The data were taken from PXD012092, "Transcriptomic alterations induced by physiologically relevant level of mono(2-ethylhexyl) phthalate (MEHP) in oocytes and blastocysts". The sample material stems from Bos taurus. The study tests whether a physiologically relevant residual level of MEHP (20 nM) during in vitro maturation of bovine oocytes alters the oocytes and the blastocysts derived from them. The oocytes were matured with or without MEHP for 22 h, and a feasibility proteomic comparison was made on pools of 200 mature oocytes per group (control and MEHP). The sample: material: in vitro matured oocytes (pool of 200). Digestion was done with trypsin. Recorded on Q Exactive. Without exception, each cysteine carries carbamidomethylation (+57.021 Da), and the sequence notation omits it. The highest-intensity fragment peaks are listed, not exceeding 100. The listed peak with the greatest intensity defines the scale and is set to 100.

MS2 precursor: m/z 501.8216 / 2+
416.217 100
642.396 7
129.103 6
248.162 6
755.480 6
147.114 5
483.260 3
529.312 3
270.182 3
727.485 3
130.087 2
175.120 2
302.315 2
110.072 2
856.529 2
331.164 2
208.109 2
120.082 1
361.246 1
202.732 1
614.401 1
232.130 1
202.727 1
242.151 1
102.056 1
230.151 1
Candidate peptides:
* RSSVVIITK 99%
Modifications: none | Theoretical neutral mass: 1001.6233 Da | Error: +5.3 ppm | Explained intensity: 26% | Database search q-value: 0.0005 | Protein: Phosphopantothenate--cysteine ligase (PPCS, A0A3S5ZP75) | Precursor neutral mass: 1001.629 Da
Matched peaks: 642.396 [b6], 129.103 [y1-H2O], 248.162 [y2], 755.480 [b7], 147.114 [y1], 529.312 [b5], 727.485 [a7], 130.087 [y1-NH3], 856.529 [b8], 361.246 [y3], 614.401 [a6], 230.151 [y2-H2O]